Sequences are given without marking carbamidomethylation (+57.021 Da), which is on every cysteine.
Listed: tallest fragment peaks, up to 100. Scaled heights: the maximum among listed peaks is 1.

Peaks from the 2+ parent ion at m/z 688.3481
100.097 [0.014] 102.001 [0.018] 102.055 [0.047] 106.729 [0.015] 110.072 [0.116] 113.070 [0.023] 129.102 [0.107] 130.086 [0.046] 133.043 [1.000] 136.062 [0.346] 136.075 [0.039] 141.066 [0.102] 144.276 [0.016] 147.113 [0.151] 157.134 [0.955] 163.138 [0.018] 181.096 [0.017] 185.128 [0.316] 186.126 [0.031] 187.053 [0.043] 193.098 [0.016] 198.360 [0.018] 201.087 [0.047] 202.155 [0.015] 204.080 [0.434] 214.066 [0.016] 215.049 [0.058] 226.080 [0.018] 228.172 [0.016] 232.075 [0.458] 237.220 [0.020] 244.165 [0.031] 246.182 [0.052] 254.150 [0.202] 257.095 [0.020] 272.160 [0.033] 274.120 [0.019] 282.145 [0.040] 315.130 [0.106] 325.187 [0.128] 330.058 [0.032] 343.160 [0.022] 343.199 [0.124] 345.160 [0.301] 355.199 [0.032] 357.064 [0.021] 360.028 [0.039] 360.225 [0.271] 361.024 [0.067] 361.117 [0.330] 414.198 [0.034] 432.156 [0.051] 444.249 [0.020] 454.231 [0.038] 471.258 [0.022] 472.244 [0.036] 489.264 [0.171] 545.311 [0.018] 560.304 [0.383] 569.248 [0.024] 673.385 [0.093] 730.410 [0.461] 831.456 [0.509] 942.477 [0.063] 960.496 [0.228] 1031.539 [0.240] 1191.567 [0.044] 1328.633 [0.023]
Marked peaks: 147.113: y1 | 246.182: y2 | 360.225: y3 | 489.264: y4 | 560.304: y5 | 673.385: y6 | 730.410: y7 | 831.456: y8 | 960.496: y9 | 1031.539: y10 | 1191.567: y11 | 185.128: b2 | 345.160: b3 | 129.102: y1-H2O | 130.086: y1-NH3 | 228.172: y2-H2O | 343.199: y3-NH3 | 471.258: y4-H2O | 472.244: y4-NH3 | 157.134: a2 | 201.087: internal-AE | 204.080: internal-CA-CO | 232.075: internal-CA | 254.150: internal-TGI-H2O | 272.160: internal-TGI | 274.120: internal-IC | 315.130: internal-AEN | 343.160: internal-ENV | 361.117: internal-CAE | 414.198: internal-AENV | 102.055: Imm-E | 133.043: Imm-C(cam)
Possible sequences:
1. AICAETGIAENVK - 99%
Molecular formula: C57H98N16O21S
Calculated monoisotopic mass: 1374.6813 Da
Precursor error: +0.2 ppm
Matched intensity: 82%
Bond coverage: 11 of 12
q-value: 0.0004
Neutral mass: 1374.682 Da
Stretches of unproven order: A1-I2

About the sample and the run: Cleavage enzyme: trypsin.